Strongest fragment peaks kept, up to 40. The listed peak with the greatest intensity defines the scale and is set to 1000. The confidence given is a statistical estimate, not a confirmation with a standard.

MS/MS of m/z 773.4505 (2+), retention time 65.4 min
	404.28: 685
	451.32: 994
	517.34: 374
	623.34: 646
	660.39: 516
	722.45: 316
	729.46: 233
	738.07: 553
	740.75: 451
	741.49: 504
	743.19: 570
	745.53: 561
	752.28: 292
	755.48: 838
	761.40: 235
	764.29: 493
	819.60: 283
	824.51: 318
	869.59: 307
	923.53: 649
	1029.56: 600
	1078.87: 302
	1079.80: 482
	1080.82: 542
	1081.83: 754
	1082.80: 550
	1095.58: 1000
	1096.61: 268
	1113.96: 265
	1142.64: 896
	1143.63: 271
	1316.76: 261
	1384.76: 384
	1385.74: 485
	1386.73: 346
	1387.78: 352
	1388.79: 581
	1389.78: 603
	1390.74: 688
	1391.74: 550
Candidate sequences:
  (tmtpro)-VIC(cam)FVGDK(tmtpro) 0.99
Mods: a TMTpro tag on the N-terminus, carbamidomethylation on C3 and a TMTpro tag on K8; Molecular formula: C58[13C]14H118N12[15N]4O18S; Mass error: -1.1 ppm; Matched intensity: 39%; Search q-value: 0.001; Protein match: SWI/SNF-related matrix-associated actin-dependent regulator of chromatin subfamily A member 1 (SMARCA1, P28370); Location: 260-267; Order not shown by the fragments: G6-D7
Peak labels:
b1 404.28
y1 451.32
b2 517.34
y3 623.34
y4 722.45
precursor-H2O++ 764.29
b4 824.51
y5 869.59
b5 923.53
y6 1029.56
b7 1095.58
b7 M+1 1096.61
y7 1142.64
y7 M+1 1143.63

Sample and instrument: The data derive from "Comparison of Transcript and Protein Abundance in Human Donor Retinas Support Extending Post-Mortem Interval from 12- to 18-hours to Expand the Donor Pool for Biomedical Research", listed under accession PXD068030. Species: Homo sapiens. Conditions of this sample: material: retina (macular punch inferior to fovea); mixed in multiplex: post-mortem interval 12 h and 18 h, 7 donors; fraction: high pH fraction 33% acetonitrile. Protein digestion was performed with trypsin. The fragmentation method was CID, and the measurements were made on Orbitrap Eclipse. MS2 resolution: low (0.5 m/z tolerance).